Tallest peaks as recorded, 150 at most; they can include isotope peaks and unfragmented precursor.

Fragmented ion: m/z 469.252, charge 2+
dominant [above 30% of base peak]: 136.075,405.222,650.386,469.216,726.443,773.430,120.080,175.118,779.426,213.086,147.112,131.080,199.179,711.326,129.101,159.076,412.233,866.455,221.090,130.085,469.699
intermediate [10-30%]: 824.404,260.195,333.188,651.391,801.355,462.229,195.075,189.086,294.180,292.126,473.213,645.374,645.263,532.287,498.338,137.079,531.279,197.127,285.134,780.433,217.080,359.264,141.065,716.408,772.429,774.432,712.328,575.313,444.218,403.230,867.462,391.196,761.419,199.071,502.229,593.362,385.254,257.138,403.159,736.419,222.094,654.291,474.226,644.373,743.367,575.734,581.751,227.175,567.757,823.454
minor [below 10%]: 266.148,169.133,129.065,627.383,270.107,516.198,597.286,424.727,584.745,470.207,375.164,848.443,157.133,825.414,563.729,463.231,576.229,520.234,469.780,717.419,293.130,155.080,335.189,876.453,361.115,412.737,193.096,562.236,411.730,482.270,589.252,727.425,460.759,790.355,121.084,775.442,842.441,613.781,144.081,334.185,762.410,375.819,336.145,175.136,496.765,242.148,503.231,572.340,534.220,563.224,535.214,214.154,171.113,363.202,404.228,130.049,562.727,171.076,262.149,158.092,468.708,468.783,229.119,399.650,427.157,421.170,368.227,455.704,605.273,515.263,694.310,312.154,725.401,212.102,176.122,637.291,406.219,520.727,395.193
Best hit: ASEGSFVLK, confident
Modified residues: none; Formula: C42H68N10O14; Share of listed intensity explained: 27%; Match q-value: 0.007; Observed mass: 936.489 Da; Order not fixed by the main ion series: S5-F6
Peak assignments:
y6	650.39
immonium F	120.08
y7	779.43
y1	147.11
a2	131.08
y1-H2O	129.10
b2	159.08
y8	866.46
y1-NH3	130.09
y2	260.20
y6 isotope	651.39
int GSF	292.13
y7 isotope	780.43
y3	359.26
b2-H2O	141.07
y8 isotope	867.46
int GSFV	391.20
y7-H2O	761.42
y5	593.36
b3-H2O	270.11
y8-H2O++	424.73
y8-H2O	848.44
int GSF isotope	293.13
immonium F isotope	121.08
int EGSF	421.17

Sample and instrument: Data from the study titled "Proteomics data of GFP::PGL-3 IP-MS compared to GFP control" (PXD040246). Material from Caenorhabditis elegans was analysed. Recorded for this sample: material: embryos; treatment: heat stress (26 °C); extract: GFP-Trap immunoprecipitation. Digestion protease: trypsin. MS2 spectra: HCD, acquired on Orbitrap Exploris 480.